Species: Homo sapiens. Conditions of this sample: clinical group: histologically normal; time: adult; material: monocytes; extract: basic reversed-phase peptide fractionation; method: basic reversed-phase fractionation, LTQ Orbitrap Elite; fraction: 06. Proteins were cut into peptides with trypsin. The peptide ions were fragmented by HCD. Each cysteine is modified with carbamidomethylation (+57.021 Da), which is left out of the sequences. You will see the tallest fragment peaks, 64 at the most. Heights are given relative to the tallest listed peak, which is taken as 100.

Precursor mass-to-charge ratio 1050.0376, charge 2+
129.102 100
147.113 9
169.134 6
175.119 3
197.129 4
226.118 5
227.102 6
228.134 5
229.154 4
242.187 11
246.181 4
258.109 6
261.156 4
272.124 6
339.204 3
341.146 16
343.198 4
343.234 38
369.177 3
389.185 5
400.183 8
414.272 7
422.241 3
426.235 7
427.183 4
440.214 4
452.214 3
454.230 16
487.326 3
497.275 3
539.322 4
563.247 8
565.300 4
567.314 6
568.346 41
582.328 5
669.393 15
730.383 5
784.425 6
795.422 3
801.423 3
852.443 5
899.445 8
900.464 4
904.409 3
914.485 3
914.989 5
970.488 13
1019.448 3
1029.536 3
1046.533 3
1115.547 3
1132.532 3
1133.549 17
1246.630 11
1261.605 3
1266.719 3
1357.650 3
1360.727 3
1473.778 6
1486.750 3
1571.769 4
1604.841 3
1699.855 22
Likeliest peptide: [Carbamyl]-DLKPENILYADDTPGAPVK (high, 99%)
Modified residues: carbamylation on the N-terminus | Monoisotopic mass: 2098.0582 Da | Mass error: +1.1 ppm | Organism: Homo sapiens | Precursor neutral mass: 2098.061 Da
Peak labels:
129.102 100 y1-18
147.113 9 y1
169.134 6 PV-28 internal
175.119 3 none
197.129 4 PV internal
226.118 5 PGA internal
227.102 6 PE internal
228.134 5 NI internal
229.154 4 y2-17
242.187 11 LK internal
246.181 4 y2
258.109 6 none
261.156 4 none
272.124 6 b2
339.204 3 none
341.146 16 PEN internal
343.198 4 none
343.234 38 y3
369.177 3 none
389.185 5 none
400.183 8 none
414.272 7 y4
422.241 3 PGAPV internal
426.235 7 none
427.183 4 none
440.214 4 none
452.214 3 none
454.230 16 PENI internal
487.326 3 none
497.275 3 b4
539.322 4 none
563.247 8 none
565.300 4 b9^2
567.314 6 PENIL internal
568.346 41 y6
582.328 5 none
669.393 15 y7
730.383 5 PENILY internal
784.425 6 y8
795.422 3 none
801.423 3 none
852.443 5 none
899.445 8 y9
900.464 4 none
904.409 3 none
914.485 3 y17^2
914.989 5 y17^2 M+1
970.488 13 y10
1019.448 3 none
1029.536 3 none
1046.533 3 none
1115.547 3 y11-18
1132.532 3 none
1133.549 17 y11
1246.630 11 y12
1261.605 3 none
1266.719 3 none
1357.650 3 none
1360.727 3 none
1473.778 6 none
1486.750 3 none
1571.769 4 none
1604.841 3 none
1699.855 22 y16